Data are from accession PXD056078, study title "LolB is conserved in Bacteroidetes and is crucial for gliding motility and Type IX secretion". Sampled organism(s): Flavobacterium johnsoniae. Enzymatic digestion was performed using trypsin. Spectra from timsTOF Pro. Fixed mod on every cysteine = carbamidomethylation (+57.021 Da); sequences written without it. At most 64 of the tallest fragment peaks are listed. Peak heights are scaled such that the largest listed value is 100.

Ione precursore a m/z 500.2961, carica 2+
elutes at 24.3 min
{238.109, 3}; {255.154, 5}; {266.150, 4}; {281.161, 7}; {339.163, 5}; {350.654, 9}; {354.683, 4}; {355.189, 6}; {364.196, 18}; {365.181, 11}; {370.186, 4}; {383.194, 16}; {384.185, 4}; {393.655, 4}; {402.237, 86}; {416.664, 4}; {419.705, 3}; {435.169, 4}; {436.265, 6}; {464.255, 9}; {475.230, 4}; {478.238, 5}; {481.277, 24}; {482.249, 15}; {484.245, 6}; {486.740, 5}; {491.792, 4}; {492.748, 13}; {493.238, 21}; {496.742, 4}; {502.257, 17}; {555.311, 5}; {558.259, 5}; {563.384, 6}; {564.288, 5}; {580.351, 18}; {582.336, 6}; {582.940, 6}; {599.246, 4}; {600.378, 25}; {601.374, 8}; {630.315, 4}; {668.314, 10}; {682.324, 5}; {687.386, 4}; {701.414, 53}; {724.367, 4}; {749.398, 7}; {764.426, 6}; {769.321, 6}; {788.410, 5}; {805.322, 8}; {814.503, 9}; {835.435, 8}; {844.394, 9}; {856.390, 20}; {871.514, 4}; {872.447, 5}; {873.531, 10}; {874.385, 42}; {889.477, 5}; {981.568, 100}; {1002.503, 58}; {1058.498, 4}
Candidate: QGITVVPSAK (high)
Formula: C44H78N12O14 | Calculated monoisotopic mass: 998.5760 Da | Mass error: +1.6 ppm | Intensity explained: 32% | Cleavages seen: 5 of 9 | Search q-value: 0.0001 | Protein's organism: Flavobacterium johnsoniae | Order taken from the database: P7-K10
Peak annotations: 402.237 = y4; 701.414 = y7; 600.378 = y6; 481.277 = b5-H2O; 580.351 = b6-H2O; 383.194 = b4-NH3; 814.503 = y8; 281.161 = b3-H2O; 764.426 = b8-H2O; 436.265 = y9++; 871.514 = y9